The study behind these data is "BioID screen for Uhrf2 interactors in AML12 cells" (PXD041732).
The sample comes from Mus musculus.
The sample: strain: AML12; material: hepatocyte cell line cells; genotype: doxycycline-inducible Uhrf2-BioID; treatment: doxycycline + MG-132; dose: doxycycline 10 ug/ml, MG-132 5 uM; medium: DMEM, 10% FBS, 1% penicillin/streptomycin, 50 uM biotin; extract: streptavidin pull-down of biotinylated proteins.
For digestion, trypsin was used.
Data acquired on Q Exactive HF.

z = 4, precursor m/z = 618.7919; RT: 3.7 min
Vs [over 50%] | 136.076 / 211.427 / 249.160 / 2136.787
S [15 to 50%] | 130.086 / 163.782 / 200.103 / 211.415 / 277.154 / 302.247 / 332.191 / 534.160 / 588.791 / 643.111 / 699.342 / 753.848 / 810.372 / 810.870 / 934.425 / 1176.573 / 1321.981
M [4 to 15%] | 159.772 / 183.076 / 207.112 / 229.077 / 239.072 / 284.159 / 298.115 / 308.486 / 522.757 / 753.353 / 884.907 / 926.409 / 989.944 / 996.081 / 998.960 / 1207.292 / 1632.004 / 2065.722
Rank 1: IYAQETFNAEEPHDKETHGQK - high, 90%
Mods: none
Elemental formula: C107H158N30O38
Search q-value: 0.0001
Source protein: Paternally-expressed gene 3 protein (Peg3, Q3URU2)
Location: 931-951
Taxon: Mus musculus
Measured neutral mass: 2471.138 Da
What each peak is: 332.191 is y3, 699.342 is y6, 1176.573 is y10, 588.791 is y10^2+, 753.353 is y13^2+, 810.372 is y14^2+, 934.425 is y16^2+, 998.960 is y17^2+, 277.154 is b2, 130.086 is y1-NH3, 989.944 is y17-H2O^2+, 249.160 is a2, 136.076 is immonium Y, 753.848 is y13^2+ isotope, 810.870 is y14^2+ isotope